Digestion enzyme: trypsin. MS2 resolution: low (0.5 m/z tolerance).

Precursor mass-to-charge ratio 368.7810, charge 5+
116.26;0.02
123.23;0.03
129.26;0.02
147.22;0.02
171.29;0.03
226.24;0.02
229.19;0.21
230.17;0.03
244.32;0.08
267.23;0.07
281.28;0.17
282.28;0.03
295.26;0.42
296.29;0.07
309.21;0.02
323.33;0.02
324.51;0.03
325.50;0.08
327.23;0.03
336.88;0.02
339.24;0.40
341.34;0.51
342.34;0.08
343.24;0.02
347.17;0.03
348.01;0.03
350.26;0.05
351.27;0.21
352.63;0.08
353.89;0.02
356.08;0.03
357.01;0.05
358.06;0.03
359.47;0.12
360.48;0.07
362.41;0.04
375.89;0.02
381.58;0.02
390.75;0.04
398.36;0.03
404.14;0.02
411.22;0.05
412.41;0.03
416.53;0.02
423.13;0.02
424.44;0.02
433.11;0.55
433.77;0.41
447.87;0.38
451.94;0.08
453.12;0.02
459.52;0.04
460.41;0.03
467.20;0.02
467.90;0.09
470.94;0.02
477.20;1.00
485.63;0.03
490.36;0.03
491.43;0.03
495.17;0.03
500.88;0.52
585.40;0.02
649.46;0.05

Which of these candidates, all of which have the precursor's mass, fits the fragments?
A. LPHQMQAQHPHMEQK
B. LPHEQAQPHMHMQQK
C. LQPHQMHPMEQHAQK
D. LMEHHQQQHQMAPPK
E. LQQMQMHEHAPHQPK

Choose D, LMEHHQQQHQMAPPK. Matched b and y ions: 6 for A, 8 for B, 7 for C, 14 for D and 9 for E.

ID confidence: 0.95
Fragment matches: 477.20 [b11(3+)] | 500.88 [b12(3+)] | 341.34 [y3]